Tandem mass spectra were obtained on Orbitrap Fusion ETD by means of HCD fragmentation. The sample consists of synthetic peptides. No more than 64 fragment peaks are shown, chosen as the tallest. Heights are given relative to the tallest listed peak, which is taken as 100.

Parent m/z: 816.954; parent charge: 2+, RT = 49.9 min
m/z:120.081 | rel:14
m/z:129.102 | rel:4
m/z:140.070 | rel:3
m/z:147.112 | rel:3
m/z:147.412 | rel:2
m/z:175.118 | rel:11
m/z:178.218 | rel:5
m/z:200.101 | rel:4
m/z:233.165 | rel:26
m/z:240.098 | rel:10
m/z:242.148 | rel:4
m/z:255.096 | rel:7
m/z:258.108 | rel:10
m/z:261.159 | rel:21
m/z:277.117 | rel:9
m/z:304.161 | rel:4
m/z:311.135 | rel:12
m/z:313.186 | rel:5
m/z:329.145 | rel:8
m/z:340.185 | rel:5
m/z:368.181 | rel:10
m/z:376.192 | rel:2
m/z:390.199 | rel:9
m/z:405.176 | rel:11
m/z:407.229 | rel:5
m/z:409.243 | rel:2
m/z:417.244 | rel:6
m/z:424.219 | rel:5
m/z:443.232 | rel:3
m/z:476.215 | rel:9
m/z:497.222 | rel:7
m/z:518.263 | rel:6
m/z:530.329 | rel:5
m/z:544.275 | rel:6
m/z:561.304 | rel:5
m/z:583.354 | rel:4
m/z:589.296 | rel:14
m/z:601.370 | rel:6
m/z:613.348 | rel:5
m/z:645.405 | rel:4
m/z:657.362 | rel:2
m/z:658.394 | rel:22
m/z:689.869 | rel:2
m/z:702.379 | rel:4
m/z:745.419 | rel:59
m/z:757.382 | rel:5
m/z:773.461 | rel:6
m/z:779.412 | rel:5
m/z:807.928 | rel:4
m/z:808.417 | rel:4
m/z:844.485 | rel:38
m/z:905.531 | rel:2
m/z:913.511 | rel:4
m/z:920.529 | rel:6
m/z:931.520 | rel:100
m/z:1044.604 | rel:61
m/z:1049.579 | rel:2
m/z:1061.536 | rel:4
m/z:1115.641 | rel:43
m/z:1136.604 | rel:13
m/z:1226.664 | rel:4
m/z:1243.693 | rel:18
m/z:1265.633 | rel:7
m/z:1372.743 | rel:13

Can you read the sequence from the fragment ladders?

Precursor m/z 816.954 at 2+ works out to 1631.893 Da neutral mass.

From a start of water plus a proton (19.018), the y ions read from the C-terminal end:
y1 175.118: +156.100 = R
y2 304.161: +129.043 = E
y3 417.244: +113.083 = L/I
y4 530.329: +113.085 = L/I
y5 601.370: +71.041 = A
y6 658.394: +57.024 = G
y7 745.419: +87.025 = S
y8 844.485: +99.066 = V
y9 931.520: +87.035 = S
y10 1044.604: +113.084 = L/I
y11 1115.641: +71.037 = A
y12 1243.693: +128.052 = Q
y13 1372.743: +129.050 = E
How far from the last y ion to MH+? 260.16 = a gap that could be F + L/I

b ions, from the N-terminus, starting at a proton (1.007):
b2 261.159: +260.152 = a gap that could be F + L/I
b3 390.199: +129.040 = E
b4 518.263: +128.064 = Q
b5 589.296: +71.033 = A
b6 702.379: +113.083 = L/I

Together the steps give {260.152}EQALSVSGALLER, with each open stretch written as its mass. L = Leu or Ile.

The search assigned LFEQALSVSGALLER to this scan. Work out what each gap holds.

260.152 Da is LF, whose residues add up to 260.152.
The peptide's calculated mass is 1631.888 Da.

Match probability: 0.99
Explained peaks: immonium F = 120.081; y1 = 175.118; internal-QA = 200.101; a2 = 233.165; internal-EQ-H2O = 240.098; internal-GAL = 242.148; internal-EQ = 258.108; b2 = 261.159; internal-FE = 277.117; y2 = 304.161; internal-EQA-H2O = 311.135; internal-QAL = 313.186; internal-EQA = 329.145; b3 = 390.199; internal-FEQ = 405.176; y3 = 417.244; internal-FEQA = 476.215; b4 = 518.263; y4 = 530.329; a5 = 561.304; y5-H2O = 583.354; b5 = 589.296; y5 = 601.370; y12-H2O++ = 613.348; y6 = 658.394; b6 = 702.379; y7 = 745.419; y8 = 844.485; y9-H2O = 913.511; y9 = 931.520; y10 = 1044.604; y11 = 1115.641; y12-NH3 = 1226.664; y12 = 1243.693; y13 = 1372.743